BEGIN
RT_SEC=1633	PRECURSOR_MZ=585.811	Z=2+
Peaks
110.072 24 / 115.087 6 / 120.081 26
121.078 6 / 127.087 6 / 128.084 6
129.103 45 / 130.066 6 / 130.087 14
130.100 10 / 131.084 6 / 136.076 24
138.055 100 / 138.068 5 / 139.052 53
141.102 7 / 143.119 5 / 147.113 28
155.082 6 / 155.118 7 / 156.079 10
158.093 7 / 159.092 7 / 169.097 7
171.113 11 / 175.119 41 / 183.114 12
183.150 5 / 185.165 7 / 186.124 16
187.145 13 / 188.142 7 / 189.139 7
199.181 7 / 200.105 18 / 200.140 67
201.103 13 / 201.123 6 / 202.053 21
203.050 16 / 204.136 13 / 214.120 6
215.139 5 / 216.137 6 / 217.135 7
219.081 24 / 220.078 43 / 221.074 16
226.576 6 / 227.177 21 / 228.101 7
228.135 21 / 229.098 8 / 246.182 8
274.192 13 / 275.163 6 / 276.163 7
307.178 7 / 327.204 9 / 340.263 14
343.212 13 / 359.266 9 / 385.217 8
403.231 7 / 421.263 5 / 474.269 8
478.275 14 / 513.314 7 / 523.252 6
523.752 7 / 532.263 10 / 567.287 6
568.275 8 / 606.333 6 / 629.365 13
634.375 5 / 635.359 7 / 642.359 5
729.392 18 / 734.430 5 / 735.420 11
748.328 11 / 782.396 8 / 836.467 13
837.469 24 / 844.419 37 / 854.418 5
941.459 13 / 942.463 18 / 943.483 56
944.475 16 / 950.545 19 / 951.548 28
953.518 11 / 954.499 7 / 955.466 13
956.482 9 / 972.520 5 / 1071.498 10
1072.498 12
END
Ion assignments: y1 +R 175.12; y3 +PA 343.21; y5 +AV 513.31; y6 +E 642.36; y7 +S 729.39; y8 +D 844.42; y9 +V 943.48; b2 +NL 228.14; b3 +V 327.20; y1-17 158.09; a2 200.14
Interpretation: NLVDSEAVPAR
Confidence in the match: very high, 99%
Modified residues: none
Formula: C49H83N15O18
Theoretical neutral mass: 1169.6041 Da
Share of listed intensity explained: 20%
Bond coverage: 7 of 10
Precursor neutral mass: 1169.607 Da
Order not shown by the fragments: N1-L2, A7-V8, P9-A10

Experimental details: Derived from Arabidopsis thaliana. The study asks how state transitions affect thylakoid protein turnover in Arabidopsis. In vivo 15N labelling was used to measure turnover rates in wild type Col-0 and in stn7-1 and tap38-1 knockout mutants, which are locked in State I and State II respectively. Only two wild-type runs, at labelling time points T0 and T1, are present here. The sample: strain: Col-0; genotype: wild type; treatment: 15N metabolic labelling. Digest: trypsin. Data were collected with HCD fragmentation on Orbitrap Exploris 240.